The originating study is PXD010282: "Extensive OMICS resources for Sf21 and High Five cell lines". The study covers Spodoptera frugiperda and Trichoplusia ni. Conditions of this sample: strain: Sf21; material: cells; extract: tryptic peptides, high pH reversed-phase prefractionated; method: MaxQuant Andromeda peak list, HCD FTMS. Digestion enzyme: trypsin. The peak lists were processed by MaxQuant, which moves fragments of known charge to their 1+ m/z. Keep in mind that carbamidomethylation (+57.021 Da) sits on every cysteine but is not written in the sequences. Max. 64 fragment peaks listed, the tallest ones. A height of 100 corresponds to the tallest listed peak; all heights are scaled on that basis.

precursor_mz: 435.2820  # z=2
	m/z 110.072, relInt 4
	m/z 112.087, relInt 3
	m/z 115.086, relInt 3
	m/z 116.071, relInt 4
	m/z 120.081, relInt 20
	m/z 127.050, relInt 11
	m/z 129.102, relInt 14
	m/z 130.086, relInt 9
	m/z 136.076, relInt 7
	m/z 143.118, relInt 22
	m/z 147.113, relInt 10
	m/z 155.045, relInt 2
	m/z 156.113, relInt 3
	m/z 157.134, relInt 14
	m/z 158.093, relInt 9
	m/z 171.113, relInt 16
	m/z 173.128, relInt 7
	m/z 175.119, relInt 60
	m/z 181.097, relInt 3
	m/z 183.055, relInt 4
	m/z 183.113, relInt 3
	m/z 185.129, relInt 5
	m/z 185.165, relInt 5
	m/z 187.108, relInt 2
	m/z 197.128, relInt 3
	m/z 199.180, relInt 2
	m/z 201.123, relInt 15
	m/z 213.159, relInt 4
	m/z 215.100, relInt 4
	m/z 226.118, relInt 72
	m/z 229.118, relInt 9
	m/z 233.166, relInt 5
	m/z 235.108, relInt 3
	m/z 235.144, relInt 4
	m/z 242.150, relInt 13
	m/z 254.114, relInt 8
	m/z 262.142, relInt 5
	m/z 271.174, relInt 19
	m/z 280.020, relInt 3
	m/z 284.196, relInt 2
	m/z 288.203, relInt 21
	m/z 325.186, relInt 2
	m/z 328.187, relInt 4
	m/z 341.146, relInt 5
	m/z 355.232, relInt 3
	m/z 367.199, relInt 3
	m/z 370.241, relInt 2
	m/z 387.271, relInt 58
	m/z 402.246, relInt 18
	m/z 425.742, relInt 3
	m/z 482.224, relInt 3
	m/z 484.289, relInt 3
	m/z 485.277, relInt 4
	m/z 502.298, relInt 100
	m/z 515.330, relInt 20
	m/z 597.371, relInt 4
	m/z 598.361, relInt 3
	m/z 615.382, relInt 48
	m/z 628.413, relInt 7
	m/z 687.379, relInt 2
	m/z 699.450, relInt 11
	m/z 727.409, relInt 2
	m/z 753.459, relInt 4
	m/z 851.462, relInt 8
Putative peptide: VAALGAVLR (confident)
Modifications: none; Molecular formula: C39H72N12O10; Calculated monoisotopic mass: 868.5494 Da; Precursor mass error: +0.0 ppm; Matched intensity: 36%; Backbone bonds with an ion: 6 of 8; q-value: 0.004; Neutral mass: 868.549 Da
Peak identities: {"y1": 175.119, "y3": 387.271, "a2": 143.118, "y2": 288.203, "y5": 515.330, "y2-NH3": 271.174, "b2": 171.113, "b3": 242.150, "y7": 699.450, "y1-NH3": 158.093, "y6": 628.413, "y8-NH3": 753.459, "b4": 355.232, "imm(R-NH3)": 112.087, "y3-NH3": 370.241, "int. AVL": 284.196}